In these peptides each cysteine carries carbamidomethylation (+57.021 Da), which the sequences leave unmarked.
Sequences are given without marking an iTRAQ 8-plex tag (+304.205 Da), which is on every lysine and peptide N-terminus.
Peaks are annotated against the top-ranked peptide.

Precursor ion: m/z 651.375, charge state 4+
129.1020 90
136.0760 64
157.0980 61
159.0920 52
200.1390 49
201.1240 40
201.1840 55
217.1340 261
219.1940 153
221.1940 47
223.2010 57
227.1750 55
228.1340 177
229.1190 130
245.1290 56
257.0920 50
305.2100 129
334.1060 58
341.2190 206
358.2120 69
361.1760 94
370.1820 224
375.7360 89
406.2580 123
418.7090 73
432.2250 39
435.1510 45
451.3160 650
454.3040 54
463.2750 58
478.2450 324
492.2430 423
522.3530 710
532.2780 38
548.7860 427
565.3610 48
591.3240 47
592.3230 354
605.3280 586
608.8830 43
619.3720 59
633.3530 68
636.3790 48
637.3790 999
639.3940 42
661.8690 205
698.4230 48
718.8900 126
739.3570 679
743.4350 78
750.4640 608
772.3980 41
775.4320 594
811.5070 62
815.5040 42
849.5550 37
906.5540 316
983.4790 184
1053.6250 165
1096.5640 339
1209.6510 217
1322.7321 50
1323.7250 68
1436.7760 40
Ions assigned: 129.10 -> internal-GV-CO, 157.10 -> internal-GV, 200.14 -> internal-LN-CO, 201.12 -> internal-LD-CO, 217.13 -> internal-PF-CO, 227.18 -> internal-LI, 228.13 -> internal-LN, 229.12 -> internal-LD, 245.13 -> internal-PF, 305.21 -> tag ion, 334.11 -> internal-GEM[Oxidation], 341.22 -> internal-ILN, 358.21 -> internal-PFL, 375.74 -> y(4)^2+, 406.26 -> b(1), 432.23 -> internal-NLFG, 451.32 -> y(1), 454.30 -> internal-LILN, 463.28 -> b(2), 522.35 -> y(2), 592.32 -> b(3), 619.37 -> y(3)-H2O, 637.38 -> y(3), 698.42 -> internal-PFLILN, 739.36 -> b(4), 750.46 -> y(4), 906.55 -> y(6), 983.48 -> b(6), 1053.63 -> y(7), 1096.56 -> b(7), 1209.65 -> b(8), 1322.73 -> b(9), 1323.73 -> b(9) isotope, 1436.78 -> b(10)
What it could be:
1) TGEM[Oxidation]PFLILNLFGVLDAK 0.99
Elemental formula: C107[13C]14H196N26[15N]2O32S
Monoisotopic mass: 2601.4702 Da
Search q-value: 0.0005
Precursor neutral mass: 2601.471 Da
Order taken from the database: P5-F6, G13-V14

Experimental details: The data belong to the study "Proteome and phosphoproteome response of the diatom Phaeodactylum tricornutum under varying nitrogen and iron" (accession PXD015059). Species of origin: Phaeodactylum tricornutum. Protease for the digest: trypsin. MS used: LTQ Orbitrap Velos.